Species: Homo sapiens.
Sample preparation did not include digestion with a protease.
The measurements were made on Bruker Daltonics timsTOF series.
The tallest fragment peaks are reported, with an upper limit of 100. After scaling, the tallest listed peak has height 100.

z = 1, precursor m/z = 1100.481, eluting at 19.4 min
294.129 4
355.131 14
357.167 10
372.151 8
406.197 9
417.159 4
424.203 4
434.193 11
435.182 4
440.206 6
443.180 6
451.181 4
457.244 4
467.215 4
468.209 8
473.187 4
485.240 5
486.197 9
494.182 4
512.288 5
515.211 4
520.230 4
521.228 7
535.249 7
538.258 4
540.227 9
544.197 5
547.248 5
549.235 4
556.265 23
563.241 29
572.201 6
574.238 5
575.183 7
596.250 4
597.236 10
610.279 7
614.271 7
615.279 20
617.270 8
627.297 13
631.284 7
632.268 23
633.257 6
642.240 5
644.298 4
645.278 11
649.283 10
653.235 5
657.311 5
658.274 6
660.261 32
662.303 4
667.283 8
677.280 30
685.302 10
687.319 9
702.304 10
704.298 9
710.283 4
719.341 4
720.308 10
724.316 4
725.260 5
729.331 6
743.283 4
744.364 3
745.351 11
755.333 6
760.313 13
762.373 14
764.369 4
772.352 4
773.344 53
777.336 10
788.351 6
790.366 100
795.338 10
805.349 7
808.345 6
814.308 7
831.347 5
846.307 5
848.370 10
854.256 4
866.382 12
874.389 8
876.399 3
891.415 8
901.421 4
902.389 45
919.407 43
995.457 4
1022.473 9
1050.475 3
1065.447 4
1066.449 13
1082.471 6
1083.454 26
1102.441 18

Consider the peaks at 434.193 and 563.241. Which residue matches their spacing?
The gap equals 129.048 and corresponds to glutamate (E), which has a residue mass of 129.043.

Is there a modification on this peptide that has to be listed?
None to report.

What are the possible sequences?
YAAQENLEY [confident, 99%]

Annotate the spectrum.
int. ENL at 357.167, int. QEN at 372.151, y3-H2O+ at 406.197, y3+ at 424.203, b4+ at 434.193, int. AQEN at 443.180, y4-H2O+ at 520.230, y4-NH3+ at 521.228, a5+ at 535.249, b5+ at 563.241, y5-H2O+ at 649.283, b6-NH3+ at 660.261, y5+ at 667.283, b6+ at 677.280, a7+ at 762.373, b7-H2O+ at 772.352, b7-NH3+ at 773.344, y6-H2O+ at 777.336, b7+ at 790.366, y6+ at 795.338, y7-H2O+ at 848.370, y7+ at 866.382, a8+ at 891.415, b8-NH3+ at 902.389, b8+ at 919.407, prec-H2O+ at 1082.471, prec-NH3+ at 1083.454

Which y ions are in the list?
y3, y5, y6 and y7.

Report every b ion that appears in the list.
b4, b5, b6, b7 and b8.